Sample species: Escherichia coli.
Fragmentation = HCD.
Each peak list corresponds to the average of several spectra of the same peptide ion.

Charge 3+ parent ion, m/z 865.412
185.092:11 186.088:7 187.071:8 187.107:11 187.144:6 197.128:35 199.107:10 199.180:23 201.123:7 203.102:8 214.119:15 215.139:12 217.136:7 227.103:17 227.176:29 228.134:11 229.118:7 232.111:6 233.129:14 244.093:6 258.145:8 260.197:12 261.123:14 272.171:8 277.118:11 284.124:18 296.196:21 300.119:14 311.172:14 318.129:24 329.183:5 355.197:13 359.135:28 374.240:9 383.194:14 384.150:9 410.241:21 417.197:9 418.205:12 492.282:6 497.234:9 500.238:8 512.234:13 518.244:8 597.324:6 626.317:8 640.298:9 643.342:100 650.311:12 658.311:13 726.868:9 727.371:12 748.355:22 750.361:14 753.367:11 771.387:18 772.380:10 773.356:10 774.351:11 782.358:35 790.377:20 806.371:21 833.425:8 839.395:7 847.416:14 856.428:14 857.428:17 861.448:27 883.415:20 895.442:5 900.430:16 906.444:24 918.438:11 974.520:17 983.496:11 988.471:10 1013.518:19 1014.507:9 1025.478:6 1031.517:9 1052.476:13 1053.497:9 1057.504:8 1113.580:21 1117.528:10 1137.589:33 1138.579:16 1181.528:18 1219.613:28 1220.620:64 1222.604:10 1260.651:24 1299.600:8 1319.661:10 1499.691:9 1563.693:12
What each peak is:
- y2, 260.20
- y3, 374.24
- y6, 643.34
- y7, 790.38
- y9, 1052.48
- y10, 1181.53
- y14, 1563.69
- y14^2+, 782.36
- b2, 203.10
- b3, 318.13
- b4, 417.20
- b5, 518.24
- b9, 918.44
- b10, 1031.52
- y6-NH3, 626.32
- y7-NH3, 773.36
- y9-CH4SO, 988.47
- y10-CH4SO, 1117.53
- y14-CH4SO, 1499.69
- y14-CH4SO^2+, 750.36
- b2-H2O, 185.09
- b3-H2O, 300.12
- b5-H2O, 500.24
- b7-H2O, 658.31
- b8-H2O, 771.39
- b9-H2O, 900.43
- b10-H2O, 1013.52
- internal-VTG, 258.15
- internal-PEG, 284.12
- internal-PEGV, 383.19
- internal-PGDN, 384.15
- internal-PGDNI, 497.23
- internal-PEGVE, 512.23
- b8-H2O isotope, 772.38
- b10-H2O isotope, 1014.51
- y9 isotope, 1053.50
Putative peptide: TTDVTGTIELPEGVEM[Dioxidation]VM[Oxidation]PGDNIK
Chance of being right: 99%
Other possibilities: none found
PTMs: dioxidation on M16 and oxidation on M18
Theoretical neutral mass: 2593.2139 Da
Bond coverage: 12 of 23
Order not shown by the fragments: G6-E9, P11-V14, M16-V17, P19-D21, I23-K24